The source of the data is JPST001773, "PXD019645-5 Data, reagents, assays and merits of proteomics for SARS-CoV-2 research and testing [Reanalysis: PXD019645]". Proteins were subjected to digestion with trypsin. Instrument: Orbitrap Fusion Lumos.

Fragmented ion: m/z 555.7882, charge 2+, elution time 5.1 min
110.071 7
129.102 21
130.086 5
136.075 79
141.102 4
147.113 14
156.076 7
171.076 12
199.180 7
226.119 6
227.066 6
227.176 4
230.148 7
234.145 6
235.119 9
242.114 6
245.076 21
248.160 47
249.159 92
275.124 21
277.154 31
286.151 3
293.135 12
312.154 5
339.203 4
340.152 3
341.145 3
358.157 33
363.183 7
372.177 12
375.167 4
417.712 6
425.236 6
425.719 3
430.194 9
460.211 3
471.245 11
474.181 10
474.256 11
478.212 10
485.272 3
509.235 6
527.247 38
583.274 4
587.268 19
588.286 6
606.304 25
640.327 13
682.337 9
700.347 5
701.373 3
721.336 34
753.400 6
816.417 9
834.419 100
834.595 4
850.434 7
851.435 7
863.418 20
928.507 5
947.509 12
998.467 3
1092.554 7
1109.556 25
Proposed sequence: YLLDKDDTK 99%
Chemical formula: C49H79N11O18; Matched intensity: 59%; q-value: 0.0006; Measured neutral mass: 1109.562 Da
Peak annotations:
ion	m/z
y1-H2O	129.10
y1-NH3	130.09
imm. Y	136.08
y1	147.11
internal LL-CO	199.18
internal LL	227.18
y2-H2O	230.15
y2	248.16
a2	249.16
b2	277.15
y3	363.18
y7(2+)	417.71
internal DKDD	474.18
y8(2+)	474.26
y4	478.21
y5	606.30
y6	721.34
y7-H2O	816.42
y7	834.42
b7	863.42
y8	947.51